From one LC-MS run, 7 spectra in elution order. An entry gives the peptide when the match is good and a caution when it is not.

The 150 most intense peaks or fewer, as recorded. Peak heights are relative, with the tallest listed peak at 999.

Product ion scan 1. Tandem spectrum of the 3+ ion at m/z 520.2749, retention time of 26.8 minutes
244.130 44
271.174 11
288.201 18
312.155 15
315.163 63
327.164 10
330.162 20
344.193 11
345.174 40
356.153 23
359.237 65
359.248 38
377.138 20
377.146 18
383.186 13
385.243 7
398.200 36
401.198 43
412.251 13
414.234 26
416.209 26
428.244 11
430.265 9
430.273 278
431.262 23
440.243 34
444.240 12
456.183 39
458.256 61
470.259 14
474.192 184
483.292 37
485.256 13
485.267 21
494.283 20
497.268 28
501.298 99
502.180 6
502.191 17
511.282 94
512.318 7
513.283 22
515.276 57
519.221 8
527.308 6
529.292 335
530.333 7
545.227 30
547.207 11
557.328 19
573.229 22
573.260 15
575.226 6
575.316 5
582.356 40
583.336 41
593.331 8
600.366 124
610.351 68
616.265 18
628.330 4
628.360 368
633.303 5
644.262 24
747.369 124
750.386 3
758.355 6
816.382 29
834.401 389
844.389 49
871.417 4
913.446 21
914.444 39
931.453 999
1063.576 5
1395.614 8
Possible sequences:
#1 KDTIAVPSN[-17.0265]GYAAIR | moderate, 70%
Measured neutral mass: 1557.803 Da
Peaks accounted for: 931.453 y9, 834.401 y8, 628.360 b6, 529.292 b5, 430.273 y4, 600.366 a6, 747.369 y7, 501.298 a5, 511.282 b5-H2O, 610.351 b6-H2O, 359.237 y3, 458.256 b4, 244.130 b2, 401.198 int. DTIA, 345.174 b3, 440.243 b4-H2O, 573.229 int. PSN[-17.0265]GYA, 913.446 y9-H2O, 330.162 int. DTI, 288.201 y2, 502.191 int. PSN[-17.0265]GY, 312.155 int. DTI-H2O, 271.174 y2-NH3, 327.164 b3-H2O, 430.265 a4, 593.331 y5, 385.243 int. TIAV

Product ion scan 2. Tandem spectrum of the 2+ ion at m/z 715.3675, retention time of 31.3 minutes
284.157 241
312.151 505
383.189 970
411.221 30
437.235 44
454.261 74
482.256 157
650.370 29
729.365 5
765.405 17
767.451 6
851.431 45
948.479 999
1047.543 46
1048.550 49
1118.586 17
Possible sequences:
#1 D[-18.0106]TIAVPSNGYAAIR | very low, 20%
#2 DT[-18.0106]IAVPSNGYAAIR | very low, 20%
Measured neutral mass: 1428.720 Da
Peaks accounted for (best match): 948.479 y9, 383.189 b4, 312.151 b3, 284.157 a3, 482.256 b5, 454.261 a5, 1048.550 y10 13C, 1047.543 y10, 851.431 y8, 1118.586 y11

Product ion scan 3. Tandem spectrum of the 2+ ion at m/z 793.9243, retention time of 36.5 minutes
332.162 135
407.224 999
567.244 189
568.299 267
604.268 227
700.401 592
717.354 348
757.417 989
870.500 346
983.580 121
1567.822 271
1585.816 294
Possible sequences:
#1 MLSSGQLIGPPVPYK | high, 90%
Calculated monoisotopic mass: 1585.8538 Da; Error: -12.4 ppm; From protein: Laccase BP76 (A0A0S3AND7); Measured neutral mass: 1585.834 Da; Cleavage: one end was not made by the enzyme; Residues the ladder does not order: M1-S3, S4-Q6, P10-V12, P13-K15
Peaks accounted for: 407.224 y3, 757.417 y7, 700.401 y6, 717.354 b7, 870.500 y8, 604.268 b6, 332.162 b3, 983.580 y9

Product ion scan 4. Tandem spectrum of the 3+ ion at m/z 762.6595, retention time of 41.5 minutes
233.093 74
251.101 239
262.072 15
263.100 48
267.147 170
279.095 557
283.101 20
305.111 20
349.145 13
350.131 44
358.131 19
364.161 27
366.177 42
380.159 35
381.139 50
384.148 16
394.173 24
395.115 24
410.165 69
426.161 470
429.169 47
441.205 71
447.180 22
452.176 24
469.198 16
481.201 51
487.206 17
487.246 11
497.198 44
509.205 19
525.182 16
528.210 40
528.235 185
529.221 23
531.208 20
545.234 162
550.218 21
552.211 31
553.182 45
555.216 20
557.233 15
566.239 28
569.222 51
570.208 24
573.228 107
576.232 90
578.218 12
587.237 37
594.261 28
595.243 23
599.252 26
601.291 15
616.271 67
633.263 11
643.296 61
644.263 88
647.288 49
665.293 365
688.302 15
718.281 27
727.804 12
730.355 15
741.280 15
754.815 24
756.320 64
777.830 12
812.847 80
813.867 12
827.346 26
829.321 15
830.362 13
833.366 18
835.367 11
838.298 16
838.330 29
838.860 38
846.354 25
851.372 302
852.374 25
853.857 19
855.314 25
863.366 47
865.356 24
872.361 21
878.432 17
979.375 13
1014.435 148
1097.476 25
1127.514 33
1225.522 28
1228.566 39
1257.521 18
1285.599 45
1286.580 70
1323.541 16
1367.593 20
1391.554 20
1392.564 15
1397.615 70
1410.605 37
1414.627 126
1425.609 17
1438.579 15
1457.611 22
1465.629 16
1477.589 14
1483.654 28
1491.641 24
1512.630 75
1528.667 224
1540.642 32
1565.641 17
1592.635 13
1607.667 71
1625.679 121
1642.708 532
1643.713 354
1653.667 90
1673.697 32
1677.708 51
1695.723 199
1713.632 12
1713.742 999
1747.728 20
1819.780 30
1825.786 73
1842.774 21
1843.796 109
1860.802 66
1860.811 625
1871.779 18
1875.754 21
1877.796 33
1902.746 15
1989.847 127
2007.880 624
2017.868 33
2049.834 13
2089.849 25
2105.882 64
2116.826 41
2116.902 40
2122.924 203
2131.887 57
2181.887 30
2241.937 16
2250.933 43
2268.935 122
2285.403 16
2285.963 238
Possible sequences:
#1 YDFFANNEGTLYWHSHDGL | very high, 99%
Calculated monoisotopic mass: 2284.9814 Da; Error: -10.8 ppm; From protein: Laccase BP76 (A0A0S3AND7); Measured neutral mass: 2284.957 Da; Cleavage: one end was not made by the enzyme; Residues the ladder does not order: H16-L19
Peaks accounted for: 1713.742 y15, 1860.811 y16, 2007.880 y17, 279.095 b2, 1642.708 y14, 426.161 b3, 665.293 y6, 1643.713 y14 13C, 851.372 y7, 251.101 a2, 2285.963 precursor, 1528.667 y13, 2122.924 y18, 1695.723 y15-H2O, 528.235 y5, 545.234 a4, 1014.435 y8, 1414.627 y12, 1625.679 y14-NH3, 1843.796 y16-NH3, 573.228 b4, 644.263 b5, 812.847 y14-H2O²⁺, 441.205 y4, 410.165 int. DFF, 616.271 a5, 756.320 y13-NH3²⁺, 2105.882 y18-NH3, 643.296 y11²⁺, 481.201 int. DFFA, 647.288 y6-H2O, 263.100 int. DF, 429.169 int. ANNE, 366.177 int. FFA, 1228.566 y10, 1127.514 y9, 852.374 y7 13C, 855.314 b7-NH3, 555.216 b4-H2O, 358.131 int. NNE, 833.366 y7-H2O, 487.206 int. YWH, 741.280 b6-NH3

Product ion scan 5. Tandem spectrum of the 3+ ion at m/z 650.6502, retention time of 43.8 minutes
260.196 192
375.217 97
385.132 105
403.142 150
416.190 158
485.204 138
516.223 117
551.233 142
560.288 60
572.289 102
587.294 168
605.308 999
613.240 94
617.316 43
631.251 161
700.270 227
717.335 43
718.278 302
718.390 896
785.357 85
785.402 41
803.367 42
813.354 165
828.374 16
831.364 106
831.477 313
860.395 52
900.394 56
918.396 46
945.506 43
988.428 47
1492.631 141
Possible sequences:
#1 N[+0.9840]GETLDSISSNLLETN[+0.9840]LK | very high, 99%
Calculated monoisotopic mass: 1948.9477 Da; Error: -9.7 ppm; From protein: Laccase BP76 (A0A0S3AND7); Measured neutral mass: 1948.929 Da; Residues the ladder does not order: N1-T4, E14-T15, L17-K18
Peaks accounted for: 605.308 y5, 718.390 y6, 831.477 y7, 718.278 b7, 700.270 b7-H2O, 260.196 y2, 587.294 y5-H2O, 813.354 b8-H2O, 631.251 b6, 403.142 b4, 516.223 b5, 831.364 b8, 385.132 b4-H2O, 375.217 y3, 613.240 b6-H2O, 560.288 y10²⁺, 900.394 b9-H2O, 918.396 b9, 945.506 y8, 803.367 a8

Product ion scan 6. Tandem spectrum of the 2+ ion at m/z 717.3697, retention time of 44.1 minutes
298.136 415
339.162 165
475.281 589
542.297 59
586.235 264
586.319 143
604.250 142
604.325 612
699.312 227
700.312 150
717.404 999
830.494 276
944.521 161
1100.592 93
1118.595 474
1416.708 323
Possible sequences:
#1 DSISSNLLETNLK | high, 90%
Calculated monoisotopic mass: 1432.7409 Da; Error: -11.2 ppm; From protein: Laccase BP76 (A0A0S3AND7); Measured neutral mass: 1432.725 Da; Cleavage: one end was not made by the enzyme; Residues the ladder does not order: D1-I3, T10-K13
Peaks accounted for: 604.325 y5, 475.281 y4, 1118.595 y10, 298.136 b3-H2O, 830.494 y7, 586.235 b6-H2O, 699.312 b7-H2O, 944.521 y8, 700.312 b7-H2O 13C, 586.319 y5-H2O, 604.250 b6, 1100.592 y10-H2O

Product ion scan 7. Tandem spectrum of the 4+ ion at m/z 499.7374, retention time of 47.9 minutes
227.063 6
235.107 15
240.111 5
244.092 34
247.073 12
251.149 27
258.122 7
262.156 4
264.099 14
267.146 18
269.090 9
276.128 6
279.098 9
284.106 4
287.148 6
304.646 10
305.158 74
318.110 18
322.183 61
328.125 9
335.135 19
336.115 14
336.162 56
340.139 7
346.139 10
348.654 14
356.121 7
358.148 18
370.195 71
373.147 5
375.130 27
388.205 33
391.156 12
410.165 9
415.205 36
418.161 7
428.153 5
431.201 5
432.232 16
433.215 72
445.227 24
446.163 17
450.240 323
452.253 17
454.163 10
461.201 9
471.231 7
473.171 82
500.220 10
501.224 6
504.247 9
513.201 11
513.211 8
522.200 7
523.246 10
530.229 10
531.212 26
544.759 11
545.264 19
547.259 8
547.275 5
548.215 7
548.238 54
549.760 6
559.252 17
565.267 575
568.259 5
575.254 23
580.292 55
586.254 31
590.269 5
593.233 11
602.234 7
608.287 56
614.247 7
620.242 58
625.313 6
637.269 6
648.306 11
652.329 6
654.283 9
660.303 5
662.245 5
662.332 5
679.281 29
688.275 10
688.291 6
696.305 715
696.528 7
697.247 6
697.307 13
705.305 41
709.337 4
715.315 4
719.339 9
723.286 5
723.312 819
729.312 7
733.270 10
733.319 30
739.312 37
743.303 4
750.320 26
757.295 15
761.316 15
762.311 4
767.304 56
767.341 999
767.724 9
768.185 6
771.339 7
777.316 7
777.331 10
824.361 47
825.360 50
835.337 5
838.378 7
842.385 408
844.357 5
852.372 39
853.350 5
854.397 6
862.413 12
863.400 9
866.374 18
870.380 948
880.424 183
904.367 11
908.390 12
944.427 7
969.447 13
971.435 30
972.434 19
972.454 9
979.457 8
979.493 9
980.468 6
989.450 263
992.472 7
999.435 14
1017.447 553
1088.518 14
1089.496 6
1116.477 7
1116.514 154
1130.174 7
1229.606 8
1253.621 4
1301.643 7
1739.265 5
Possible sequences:
#1 HLHGYDFFVIAMDQFR | very high, 99%
Calculated monoisotopic mass: 1994.9461 Da; Error: -12.8 ppm; From protein: Laccase BP76 (A0A0S3AND7); Measured neutral mass: 1994.920 Da; Cleavage: one end was not made by the enzyme; Residues the ladder does not order: H1-L2, F15-R16
Peaks accounted for: 767.341 y6, 870.380 b7, 723.312 b6, 696.305 y5, 565.267 y4, 1017.447 b8, 842.385 a7, 450.240 y3, 989.450 a8, 880.424 y7, 1116.514 b9, 473.171 int. HGYD, 305.158 y2-NH3, 433.215 y3-NH3, 370.195 b3-H2O, 322.183 y2, 608.287 b5, 580.292 a5, 548.238 y4-NH3, 705.305 b6-H2O, 852.372 b7-H2O, 244.092 int. DQ, 388.205 b3, 679.281 y5-NH3, 251.149 b2, 375.130 int. MDQ, 750.320 y6-NH3, 445.227 b4, 318.110 int. AMD, 358.148 int. HGY, 446.163 int. AMDQ, 432.232 y3-H2O, 348.654 y5²⁺, 999.435 b8-H2O, 1088.518 a9, 336.115 int. GYD, 697.307 y5 13C, 247.073 int. MD, 862.413 y7-H2O, 391.156 int. DQF, 304.646 b5²⁺, 410.165 int. DFF, 979.493 y8, 863.400 y7-NH3, 547.259 y4-H2O, 1229.606 b10, 471.231 int. LHGY, 340.139 y5-NH3²⁺, 549.760 b9-H2O²⁺

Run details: The biological source of the sample is Neocapritermes taracua. Sample conditions: material: purified blue laccase BP76 protein; extract: LysC and trypsin digest. Peptides were produced with trypsin as the protease. Data were collected on timsTOF SCP.